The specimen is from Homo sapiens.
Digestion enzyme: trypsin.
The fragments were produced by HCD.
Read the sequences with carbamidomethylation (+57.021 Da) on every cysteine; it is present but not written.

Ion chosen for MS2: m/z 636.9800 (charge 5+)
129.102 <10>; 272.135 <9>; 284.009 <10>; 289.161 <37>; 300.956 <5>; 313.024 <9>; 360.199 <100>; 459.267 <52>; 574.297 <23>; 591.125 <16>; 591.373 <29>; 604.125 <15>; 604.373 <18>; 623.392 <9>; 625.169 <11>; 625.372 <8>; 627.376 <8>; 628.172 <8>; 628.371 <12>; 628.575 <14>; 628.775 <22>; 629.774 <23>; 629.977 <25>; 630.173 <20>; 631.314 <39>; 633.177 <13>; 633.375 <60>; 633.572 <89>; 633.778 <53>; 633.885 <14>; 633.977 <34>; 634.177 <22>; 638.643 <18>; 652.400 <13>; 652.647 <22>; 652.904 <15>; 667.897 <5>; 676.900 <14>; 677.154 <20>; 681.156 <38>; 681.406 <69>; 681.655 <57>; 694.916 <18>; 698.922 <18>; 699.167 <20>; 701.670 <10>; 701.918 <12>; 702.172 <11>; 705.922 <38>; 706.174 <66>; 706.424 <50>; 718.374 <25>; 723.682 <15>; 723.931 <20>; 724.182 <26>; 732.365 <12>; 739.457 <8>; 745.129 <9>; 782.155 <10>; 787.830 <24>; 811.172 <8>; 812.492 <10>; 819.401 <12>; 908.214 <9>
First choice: IRSVGKPALERFLRRLQVLKSTGDVAGGR picked at isotope +1
Confidence in the match: 0.90
Molecular formula: C139H243N47O38 | Matched intensity: 40%
Fragment matches:
289.161  y3
360.199  y4
459.267  y5
574.297  y6
631.314  y7
732.365  y8
819.401  y9
604.373  b11²⁺
812.492  b14²⁺
745.129  b19³⁺
787.830  b20³⁺
272.135  y3-NH3
623.392  b6-H2O
633.177  p-H2O⁵⁺
633.375  p-NH3⁵⁺
633.572  p-NH3⁵⁺ M+1
633.778  p-NH3⁵⁺ M+2
633.977  p-NH3⁵⁺ M+3